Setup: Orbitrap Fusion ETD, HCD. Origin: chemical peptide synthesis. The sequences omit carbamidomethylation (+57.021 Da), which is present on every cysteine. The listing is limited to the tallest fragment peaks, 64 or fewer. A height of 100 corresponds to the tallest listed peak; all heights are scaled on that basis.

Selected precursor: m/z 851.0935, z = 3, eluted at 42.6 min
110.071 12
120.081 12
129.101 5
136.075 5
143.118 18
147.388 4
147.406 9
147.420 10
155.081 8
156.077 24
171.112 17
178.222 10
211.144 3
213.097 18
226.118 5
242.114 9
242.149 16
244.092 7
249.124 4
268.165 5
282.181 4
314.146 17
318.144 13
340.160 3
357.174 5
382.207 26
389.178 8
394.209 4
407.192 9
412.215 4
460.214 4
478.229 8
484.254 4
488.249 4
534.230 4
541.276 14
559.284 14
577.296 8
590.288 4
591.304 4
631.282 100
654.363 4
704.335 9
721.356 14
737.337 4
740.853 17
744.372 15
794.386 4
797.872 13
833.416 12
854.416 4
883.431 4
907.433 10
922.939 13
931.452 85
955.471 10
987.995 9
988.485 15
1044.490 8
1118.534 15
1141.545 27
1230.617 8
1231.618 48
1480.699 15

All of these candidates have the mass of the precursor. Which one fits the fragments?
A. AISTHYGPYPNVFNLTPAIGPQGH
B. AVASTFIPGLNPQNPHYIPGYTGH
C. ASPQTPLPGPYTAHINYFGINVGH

Pick B, AVASTFIPGLNPQNPHYIPGYTGH.

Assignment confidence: almost certain, 99%
Marked peaks: 156.077 -> y1, 213.097 -> y2, 314.146 -> y3, 534.230 -> y5, 631.282 -> y6, 744.372 -> y7, 907.433 -> y8, 1044.490 -> y9, 1141.545 -> y10, 1480.699 -> y13, 740.853 -> y13^2, 797.872 -> y14^2, 854.416 -> y15^2, 931.452 -> y17^2, 987.995 -> y18^2, 794.386 -> y22^3, 171.112 -> b2, 242.149 -> b3, 577.296 -> b6, 922.939 -> y17-17^2, 1231.618 -> y23-18^2, 412.215 -> b5-18, 559.284 -> b6-18, 143.118 -> a2, 155.081 -> int(PG), 211.144 -> int(IP), 226.118 -> int(PQ), 249.124 -> int(TF), 268.165 -> int(IPG), 318.144 -> int(PGY), 340.160 -> int(NPQ), 382.207 -> int(PGLN), 407.192 -> int(ASTF), 737.337 -> int(PQNPHY), 110.071 -> immonium H, 120.081 -> immonium F, 136.075 -> immonium Y, 988.485 -> y18^2 isotope